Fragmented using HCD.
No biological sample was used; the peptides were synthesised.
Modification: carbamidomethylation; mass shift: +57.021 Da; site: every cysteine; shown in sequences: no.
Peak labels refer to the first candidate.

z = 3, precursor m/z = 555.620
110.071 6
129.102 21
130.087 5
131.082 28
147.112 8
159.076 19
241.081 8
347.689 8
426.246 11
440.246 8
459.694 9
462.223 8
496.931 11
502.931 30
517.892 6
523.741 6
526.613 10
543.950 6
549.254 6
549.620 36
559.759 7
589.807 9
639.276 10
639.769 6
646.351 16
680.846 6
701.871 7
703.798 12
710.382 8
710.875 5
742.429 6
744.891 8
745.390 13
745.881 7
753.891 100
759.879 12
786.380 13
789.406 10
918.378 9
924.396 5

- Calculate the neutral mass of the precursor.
  1663.838 Da. Working: subtract the proton mass 1.00728 from the m/z, then multiply by 3.

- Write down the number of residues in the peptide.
  Residues: 16.

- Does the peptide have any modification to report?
  Nope.

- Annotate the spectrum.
  y14++ = 753.891; parent-H2O+++ = 549.620; y14+++ = 502.931; a2 = 131.082; y1-H2O = 129.102; b2 = 159.076; y12++ = 646.351; y8 = 786.380; y14-NH3++ = 745.390; b15++ = 759.879; y15+++ = 526.613; y15++ = 789.406; y11++ = 589.807; y9++ = 462.223; y13++ = 710.382; y14-H2O++ = 744.891; b8++ = 440.246; y1 = 147.112; y13-NH3++ = 701.871; immonium H = 110.071; b7 = 742.429; y1-NH3 = 130.087

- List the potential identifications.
  SASQLRVHGGTHTGEK (prob. 0.99)